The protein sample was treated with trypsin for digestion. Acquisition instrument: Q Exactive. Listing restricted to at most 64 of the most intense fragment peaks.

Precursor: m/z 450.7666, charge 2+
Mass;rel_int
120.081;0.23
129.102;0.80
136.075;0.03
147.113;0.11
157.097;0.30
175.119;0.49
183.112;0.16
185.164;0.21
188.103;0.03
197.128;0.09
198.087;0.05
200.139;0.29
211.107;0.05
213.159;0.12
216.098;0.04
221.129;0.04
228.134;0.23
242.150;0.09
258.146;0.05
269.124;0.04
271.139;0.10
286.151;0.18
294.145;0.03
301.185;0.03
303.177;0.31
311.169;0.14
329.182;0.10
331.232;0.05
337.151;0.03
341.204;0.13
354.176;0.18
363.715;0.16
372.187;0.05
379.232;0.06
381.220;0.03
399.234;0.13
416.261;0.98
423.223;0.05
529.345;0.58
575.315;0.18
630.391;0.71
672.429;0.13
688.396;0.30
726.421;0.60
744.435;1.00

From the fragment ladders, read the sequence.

The neutral mass of the precursor (m/z 450.7666, 2+) is 899.519 Da.

The y ladder begins at 19.018 (water plus a proton) and is read from the C-terminus:
y1 175.119: +156.101 = R
y2 303.177: +128.058 = Q
y3 416.261: +113.084 = L/I
y4 529.345: +113.084 = L/I
y5 630.391: +101.046 = T
y6 744.435: +114.044 = N
From the end of the y ladder to the whole peptide (MH+): 156.09 = maybe R, or G + V; order not shown

In the b series, reading runs from the N-terminus and begins at a proton (1.007):
b? 157.097: +156.090 = maybe R, or G + V; order not shown
b? 271.139: +114.042 = N
b? 372.187: +101.048 = T

Combined: [gap 156.090]NTLLQR. These steps give only the mass of each gap. Mass does not tell L from I, so L stands for either.

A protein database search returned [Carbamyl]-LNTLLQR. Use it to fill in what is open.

- [Carbamyl]-L: calculated 156.090, observed 156.090
The whole peptide comes to 899.519 Da, against 899.519 measured.

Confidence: 90%
Assignments: y1 175.119 | y2 303.177 | y3 416.261 | y4 529.345 | y5 630.391 | y6 744.435 | b1 157.097 | b2 271.139 | b3 372.187 | y2-NH3 286.151 | y3-NH3 399.234 | y6-H2O++ 363.715 | b3-H2O 354.176 | a1 129.102 | int(NT-CO) 188.103 | int(NT-H2O) 198.087 | int(NT) 216.098 | int(LQ) 242.150 | int(NTL-H2O) 311.169 | int(NTL) 329.182